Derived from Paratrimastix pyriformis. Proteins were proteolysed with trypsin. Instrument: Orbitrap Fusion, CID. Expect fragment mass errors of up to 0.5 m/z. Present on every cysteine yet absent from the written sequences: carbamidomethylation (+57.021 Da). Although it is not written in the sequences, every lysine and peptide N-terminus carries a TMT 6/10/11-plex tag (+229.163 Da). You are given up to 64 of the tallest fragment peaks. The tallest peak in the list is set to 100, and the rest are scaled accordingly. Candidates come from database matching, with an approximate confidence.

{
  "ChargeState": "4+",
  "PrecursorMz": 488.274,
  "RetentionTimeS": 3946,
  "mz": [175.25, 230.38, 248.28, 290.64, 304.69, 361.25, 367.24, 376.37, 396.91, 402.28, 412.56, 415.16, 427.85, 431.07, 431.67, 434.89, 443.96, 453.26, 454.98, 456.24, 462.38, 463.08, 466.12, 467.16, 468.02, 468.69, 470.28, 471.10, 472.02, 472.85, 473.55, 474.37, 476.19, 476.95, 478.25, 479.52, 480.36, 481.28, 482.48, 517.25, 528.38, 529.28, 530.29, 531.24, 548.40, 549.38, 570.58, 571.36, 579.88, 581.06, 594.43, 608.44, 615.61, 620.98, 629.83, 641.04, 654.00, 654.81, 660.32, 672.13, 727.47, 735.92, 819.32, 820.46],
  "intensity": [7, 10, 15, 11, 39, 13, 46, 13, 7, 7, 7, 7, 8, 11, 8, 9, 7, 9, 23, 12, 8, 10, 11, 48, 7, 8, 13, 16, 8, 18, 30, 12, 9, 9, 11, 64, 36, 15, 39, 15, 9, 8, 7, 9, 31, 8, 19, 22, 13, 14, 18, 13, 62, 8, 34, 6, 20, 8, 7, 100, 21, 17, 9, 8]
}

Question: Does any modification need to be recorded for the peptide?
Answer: No.

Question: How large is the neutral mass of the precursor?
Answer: A neutral mass of 1949.067 Da follows from (m/z − 1.00728) × 4.

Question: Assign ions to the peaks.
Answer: y1 (175.25) | y3 (402.28) | y4 (531.24) | y5 (660.32) | y10++ (615.61) | y11++ (672.13) | y12++ (735.92) | b1 (367.24) | b3 (608.44) | b3++ (304.69) | b4++ (361.25) | b5++ (396.91) | b6++ (453.26) | b2-H2O (462.38)

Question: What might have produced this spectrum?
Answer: HIQLAIRNDEELNR
Match confidence: 99%

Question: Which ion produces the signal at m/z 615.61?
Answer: m/z 615.61 is labelled y10++, which refers to the last 10 residues (AIRNDEELNR), charge 2+.